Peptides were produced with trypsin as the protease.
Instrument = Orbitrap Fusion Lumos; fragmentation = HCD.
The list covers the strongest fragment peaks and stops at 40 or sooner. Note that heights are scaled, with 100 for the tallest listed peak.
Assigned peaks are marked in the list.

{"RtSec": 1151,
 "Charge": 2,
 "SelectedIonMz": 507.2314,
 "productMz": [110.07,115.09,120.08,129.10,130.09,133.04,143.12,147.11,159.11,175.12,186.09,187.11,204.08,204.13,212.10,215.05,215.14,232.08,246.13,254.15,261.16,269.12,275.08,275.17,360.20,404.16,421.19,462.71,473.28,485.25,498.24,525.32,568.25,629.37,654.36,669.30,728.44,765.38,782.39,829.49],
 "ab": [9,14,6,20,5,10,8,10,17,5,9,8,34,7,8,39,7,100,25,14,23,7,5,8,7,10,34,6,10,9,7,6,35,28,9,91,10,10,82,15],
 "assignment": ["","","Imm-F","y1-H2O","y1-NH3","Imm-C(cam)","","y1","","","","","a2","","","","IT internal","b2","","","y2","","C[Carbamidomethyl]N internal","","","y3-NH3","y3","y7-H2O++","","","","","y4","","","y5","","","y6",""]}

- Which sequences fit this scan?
    AC[Carbamidomethyl]ITFC[Carbamidomethyl]NK [near certain, 99%]
Another precursor seems to contribute: GQTVGVIGAGR (2+), giving 175.12 [y1] | 186.09 [b2] | 360.20 [y4] | 473.28 [y5] | 629.37 [y7] | 728.44 [y8] | 829.49 [y9]